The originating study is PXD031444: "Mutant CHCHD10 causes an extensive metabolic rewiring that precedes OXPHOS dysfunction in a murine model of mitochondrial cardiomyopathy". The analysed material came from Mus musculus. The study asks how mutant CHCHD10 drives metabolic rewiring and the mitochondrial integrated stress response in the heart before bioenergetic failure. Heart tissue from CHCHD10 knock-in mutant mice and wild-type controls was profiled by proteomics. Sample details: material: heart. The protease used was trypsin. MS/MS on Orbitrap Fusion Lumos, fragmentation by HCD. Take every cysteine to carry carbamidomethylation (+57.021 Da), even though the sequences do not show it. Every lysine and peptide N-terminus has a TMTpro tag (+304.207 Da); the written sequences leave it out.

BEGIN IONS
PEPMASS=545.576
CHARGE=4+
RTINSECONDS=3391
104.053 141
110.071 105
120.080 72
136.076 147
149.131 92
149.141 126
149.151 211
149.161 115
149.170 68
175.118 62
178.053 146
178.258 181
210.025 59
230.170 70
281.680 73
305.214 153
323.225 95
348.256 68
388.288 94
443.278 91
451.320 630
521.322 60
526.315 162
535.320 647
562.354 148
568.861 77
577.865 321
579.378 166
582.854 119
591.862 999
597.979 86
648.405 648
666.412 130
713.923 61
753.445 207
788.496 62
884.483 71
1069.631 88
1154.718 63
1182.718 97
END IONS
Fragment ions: 104.053 M immonium, 281.680 y2-NH3(2+), 305.214 cleaved tag, 443.278 b5(2+), 451.320 y1, 526.315 b7-H2O(2+), 535.320 b7(2+), 579.378 y2, 582.854 b8-H2O(2+), 591.862 b8(2+), 648.405 b9(2+), 666.412 y3, 713.923 b10(2+), 753.445 y4, 788.496 b4, 884.483 y5, 1069.631 b7, 1154.718 a8, 1182.718 b8
Proposed peptides: {"REVVPPSIIMSSQK": "secure, 99%"}
Mods: only the fixed ones
Chemical formula: C84[13C]14H169N21[15N]4O27S
Monoisotopic mass: 2178.2692 Da
Matched intensity: 66%
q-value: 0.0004
Protein: NADH dehydrogenase [ubiquinone] 1 alpha subcomplex subunit 7 (Ndufa7, Q9Z1P6)
Protein positions: 61-74
Precursor neutral mass: 2178.275 Da
Order not fixed by the main ion series: R1-V4, P6-S7